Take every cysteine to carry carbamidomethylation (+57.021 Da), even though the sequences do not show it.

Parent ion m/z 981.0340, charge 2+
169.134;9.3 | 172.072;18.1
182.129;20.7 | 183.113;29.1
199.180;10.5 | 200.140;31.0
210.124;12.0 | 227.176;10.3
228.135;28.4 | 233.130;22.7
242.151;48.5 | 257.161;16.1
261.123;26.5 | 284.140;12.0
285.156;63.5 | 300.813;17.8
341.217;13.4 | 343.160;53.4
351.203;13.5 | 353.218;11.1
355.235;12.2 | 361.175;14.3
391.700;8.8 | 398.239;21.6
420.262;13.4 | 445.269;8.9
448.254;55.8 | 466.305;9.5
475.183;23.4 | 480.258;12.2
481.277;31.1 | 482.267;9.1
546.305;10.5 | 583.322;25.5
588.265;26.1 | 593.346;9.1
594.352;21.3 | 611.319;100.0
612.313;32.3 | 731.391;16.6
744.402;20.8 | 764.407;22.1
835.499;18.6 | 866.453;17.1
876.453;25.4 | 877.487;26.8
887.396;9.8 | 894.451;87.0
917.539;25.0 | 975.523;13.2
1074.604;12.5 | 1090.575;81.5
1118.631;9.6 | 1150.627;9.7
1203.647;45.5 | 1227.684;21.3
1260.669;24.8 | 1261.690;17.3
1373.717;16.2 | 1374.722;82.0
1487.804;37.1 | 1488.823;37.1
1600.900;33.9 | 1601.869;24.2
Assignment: YPPGPVPWPVLGNLLQVD
Probability: 0.95
Theoretical neutral mass: 1960.0458 Da
Intensity explained: 54%
Bond coverage: 9 of 17
Annotation: 233.13 [a2] | 261.12 [b2] | 285.16 [internal LGN] | 341.22 [internal NLL] | 343.16 [y3-H2O] | 351.20 [internal PGPV] | 355.24 [internal LLQ] | 361.18 [y3] | 398.24 [internal LGNL] | 448.25 [internal PPGPV] | 480.26 [internal PVPW] | 481.28 [internal PVLGN] | 583.32 [a6] | 593.35 [internal PWPVL] | 611.32 [b6] | 866.45 [a8] | 894.45 [b8] | 1090.58 [b10] | 1203.65 [b11] | 1260.67 [b12] | 1374.72 [b13] | 1487.80 [b14] | 1600.90 [b15]

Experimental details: Sample species: Rattus norvegicus. Experimental condition: strain: Sprague-Dawley; material: liver; treatment: none (standard diet alone); dose: 0 mg/kg body weight; medium: standard diet; time: 12 weeks. The protease here was trypsin. Note that the data were acquired on Q Exactive with HCD fragmentation.